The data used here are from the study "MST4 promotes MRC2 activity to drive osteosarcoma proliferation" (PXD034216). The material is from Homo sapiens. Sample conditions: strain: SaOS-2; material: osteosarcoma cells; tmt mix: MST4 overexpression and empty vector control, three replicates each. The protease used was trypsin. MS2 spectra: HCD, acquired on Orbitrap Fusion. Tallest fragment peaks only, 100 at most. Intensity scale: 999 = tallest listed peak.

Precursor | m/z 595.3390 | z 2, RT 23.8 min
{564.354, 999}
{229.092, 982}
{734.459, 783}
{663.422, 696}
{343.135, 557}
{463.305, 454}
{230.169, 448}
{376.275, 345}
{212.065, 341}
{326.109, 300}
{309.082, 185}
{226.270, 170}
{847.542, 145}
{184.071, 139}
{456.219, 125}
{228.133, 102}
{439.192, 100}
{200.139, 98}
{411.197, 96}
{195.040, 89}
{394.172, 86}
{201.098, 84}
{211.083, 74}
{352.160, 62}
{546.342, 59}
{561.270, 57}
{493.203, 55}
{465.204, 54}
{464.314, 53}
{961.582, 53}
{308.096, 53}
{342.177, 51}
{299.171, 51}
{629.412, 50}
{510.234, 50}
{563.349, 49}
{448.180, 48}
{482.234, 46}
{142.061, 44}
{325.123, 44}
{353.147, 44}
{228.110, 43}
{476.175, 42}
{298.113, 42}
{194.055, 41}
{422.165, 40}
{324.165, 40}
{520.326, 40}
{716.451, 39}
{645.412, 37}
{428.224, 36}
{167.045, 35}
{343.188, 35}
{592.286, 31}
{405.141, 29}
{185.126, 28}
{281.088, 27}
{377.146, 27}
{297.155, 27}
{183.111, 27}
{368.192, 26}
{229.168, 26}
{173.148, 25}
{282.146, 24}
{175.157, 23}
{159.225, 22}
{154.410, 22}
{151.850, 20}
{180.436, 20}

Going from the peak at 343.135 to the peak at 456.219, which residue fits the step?
The separation is 113.084, consistent with leucine or isoleucine (L/I) at residue mass 113.084.

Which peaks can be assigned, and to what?
376.275 y_1; 463.305 y_2; 564.354 y_3; 663.422 y_4; 734.459 y_5; 847.542 y_6; 961.582 y_7; 229.092 b_2; 343.135 b_3; 456.219 b_4; 546.342 y_3-H2O; 645.412 y_4-H2O; 716.451 y_5-H2O; 211.083 b_2-H2O; 212.065 b_2-NH3; 325.123 b_3-H2O; 326.109 b_3-NH3; 439.192 b_4-NH3; 510.234 b_5-NH3; 201.098 a_2; 428.224 a_4; 185.126 internal-LA; 200.139 internal-NL-CO; 228.133 internal-NL; 299.171 internal-NLA; 342.177 internal-NNL; 230.169 tag ion

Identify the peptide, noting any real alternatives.
NNNLAVTSK[+229.1629], firm

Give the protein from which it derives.
V-type proton ATPase subunit C 1 (ATP6V1C1, P21283), residues 29 to 37.

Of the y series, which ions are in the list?
y1, y2, y3, y4, y5, y6 and y7.